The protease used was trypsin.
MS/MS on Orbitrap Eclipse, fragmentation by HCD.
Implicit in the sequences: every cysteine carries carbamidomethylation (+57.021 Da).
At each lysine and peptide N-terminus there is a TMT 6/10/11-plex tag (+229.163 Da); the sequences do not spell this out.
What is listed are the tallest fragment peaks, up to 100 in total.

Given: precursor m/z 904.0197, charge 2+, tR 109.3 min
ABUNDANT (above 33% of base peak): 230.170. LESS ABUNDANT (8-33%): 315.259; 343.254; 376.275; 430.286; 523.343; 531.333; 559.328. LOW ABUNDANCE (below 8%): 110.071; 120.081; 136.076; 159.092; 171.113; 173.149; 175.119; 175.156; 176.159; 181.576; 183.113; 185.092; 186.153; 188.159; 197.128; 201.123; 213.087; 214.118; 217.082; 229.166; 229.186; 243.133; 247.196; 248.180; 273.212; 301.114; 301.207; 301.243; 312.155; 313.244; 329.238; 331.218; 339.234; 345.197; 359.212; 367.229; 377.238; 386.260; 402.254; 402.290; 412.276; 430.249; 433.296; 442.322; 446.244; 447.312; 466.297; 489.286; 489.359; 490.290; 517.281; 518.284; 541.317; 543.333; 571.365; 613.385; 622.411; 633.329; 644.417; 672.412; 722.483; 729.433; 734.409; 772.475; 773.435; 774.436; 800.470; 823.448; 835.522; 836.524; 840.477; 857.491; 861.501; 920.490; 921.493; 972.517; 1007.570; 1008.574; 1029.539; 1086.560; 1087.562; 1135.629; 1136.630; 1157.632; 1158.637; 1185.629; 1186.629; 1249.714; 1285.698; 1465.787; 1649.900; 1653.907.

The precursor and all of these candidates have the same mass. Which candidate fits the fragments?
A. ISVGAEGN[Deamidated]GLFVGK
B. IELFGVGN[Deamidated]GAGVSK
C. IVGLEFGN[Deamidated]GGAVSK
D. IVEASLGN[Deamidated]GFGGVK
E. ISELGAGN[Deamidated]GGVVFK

Answer: E

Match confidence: near certain, 99%
Marked peaks: 376.275: y1 | 523.343: y2 | 622.411: y3 | 835.522: y6 | 1007.570: y8 | 1135.629: y10 | 343.254: b1 | 430.286: b2 | 559.328: b3 | 672.412: b4 | 729.433: b5 | 800.470: b6 | 857.491: b7 | 972.517: b8 | 1029.539: b9 | 1086.560: b10 | 1185.629: b11 | 412.276: b2-H2O | 541.317: b3-H2O | 315.259: a1 | 402.290: a2 | 531.333: a3 | 644.417: a4 | 772.475: a6 | 1157.632: a11 | 214.118: internal GGV | 301.114: internal GAGN[Deamidated] | 120.081: F immonium | 230.170: cleaved tag | 836.524: y6 iso1 | 1136.630: y10 iso1